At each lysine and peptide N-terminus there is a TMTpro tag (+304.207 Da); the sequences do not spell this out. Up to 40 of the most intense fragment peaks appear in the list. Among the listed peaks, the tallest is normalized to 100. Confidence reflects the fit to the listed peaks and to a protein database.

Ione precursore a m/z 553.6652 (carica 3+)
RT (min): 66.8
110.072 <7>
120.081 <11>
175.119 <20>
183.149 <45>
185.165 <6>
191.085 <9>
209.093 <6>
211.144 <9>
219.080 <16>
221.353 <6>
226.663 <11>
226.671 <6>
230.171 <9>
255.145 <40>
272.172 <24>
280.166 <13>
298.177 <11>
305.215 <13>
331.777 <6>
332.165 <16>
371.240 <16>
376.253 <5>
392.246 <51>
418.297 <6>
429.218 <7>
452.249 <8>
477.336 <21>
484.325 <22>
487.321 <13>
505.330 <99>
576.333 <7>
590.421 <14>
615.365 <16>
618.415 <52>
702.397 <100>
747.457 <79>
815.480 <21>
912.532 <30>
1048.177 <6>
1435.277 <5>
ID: SLIEPISMIVPR
Conf.: very high
PTMs: only the fixed ones | Elemental formula: C69[13C]7H132N16[15N]2O20S | Calculated monoisotopic mass: 1657.9762 Da | Precursor error: -1.4 ppm | Matched intensity: 88% | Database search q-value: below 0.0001 | From protein: Coronin-2A (CORO2A, Q92828) | Location: 348-359 | Precursor neutral mass: 1657.974 Da
Annotation: 175.119 -> y1; 183.149 -> int PI-CO; 191.085 -> int SM-CO; 211.144 -> int PI; 219.080 -> int SM; 255.145 -> y2-NH3; 272.172 -> y2; 280.166 -> int PIS-H2O; 298.177 -> int PIS; 305.215 -> whole tag; 332.165 -> int ISM; 371.240 -> y3; 392.246 -> b1; 429.218 -> int PISM; 477.336 -> a2; 484.325 -> y4; 487.321 -> b2-H2O; 505.330 -> b2; 590.421 -> a3; 615.365 -> y5; 618.415 -> b3; 702.397 -> y6; 747.457 -> b4; 815.480 -> y7; 912.532 -> y8

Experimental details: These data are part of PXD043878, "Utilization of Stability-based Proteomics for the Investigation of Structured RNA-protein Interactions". organism=Homo sapiens. Conditions of this sample: strain: LNCaP; material: nuclear lysate. The digest was prepared with trypsin. Peptides were fragmented with HCD and the spectra were recorded on Orbitrap Exploris 480.